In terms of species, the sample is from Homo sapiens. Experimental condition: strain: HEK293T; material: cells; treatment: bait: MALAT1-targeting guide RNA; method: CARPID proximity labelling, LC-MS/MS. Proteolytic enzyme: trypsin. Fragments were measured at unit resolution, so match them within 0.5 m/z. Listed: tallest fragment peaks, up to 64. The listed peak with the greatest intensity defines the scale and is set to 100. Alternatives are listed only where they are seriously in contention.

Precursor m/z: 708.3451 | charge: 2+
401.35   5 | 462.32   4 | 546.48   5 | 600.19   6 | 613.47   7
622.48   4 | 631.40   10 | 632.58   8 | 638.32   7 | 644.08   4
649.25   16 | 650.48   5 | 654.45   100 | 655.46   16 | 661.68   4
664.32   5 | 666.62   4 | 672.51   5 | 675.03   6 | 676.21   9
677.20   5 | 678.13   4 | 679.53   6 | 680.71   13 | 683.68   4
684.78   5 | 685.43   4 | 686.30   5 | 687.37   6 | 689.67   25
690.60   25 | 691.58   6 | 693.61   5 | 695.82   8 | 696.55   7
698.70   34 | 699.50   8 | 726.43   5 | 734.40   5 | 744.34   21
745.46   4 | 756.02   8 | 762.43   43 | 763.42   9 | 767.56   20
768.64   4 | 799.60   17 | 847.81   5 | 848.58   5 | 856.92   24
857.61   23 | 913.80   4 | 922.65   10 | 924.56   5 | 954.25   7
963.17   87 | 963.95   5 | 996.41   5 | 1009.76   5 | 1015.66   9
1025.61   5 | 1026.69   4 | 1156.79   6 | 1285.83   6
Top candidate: SQ(+0.98)M(+15.99)DGLIPGVEPR
Probability correct: 55%
Matched peaks: 401.35 is y3, 462.32 is b4-NH3, 631.40 is b6-H2O, 649.25 is b6, 654.45 is y6, 655.46 is y6 13C, 734.40 is a7, 744.34 is b7-H2O, 762.43 is b7, 763.42 is b7 13C, 767.56 is y7, 768.64 is y7 13C, 1015.66 is b10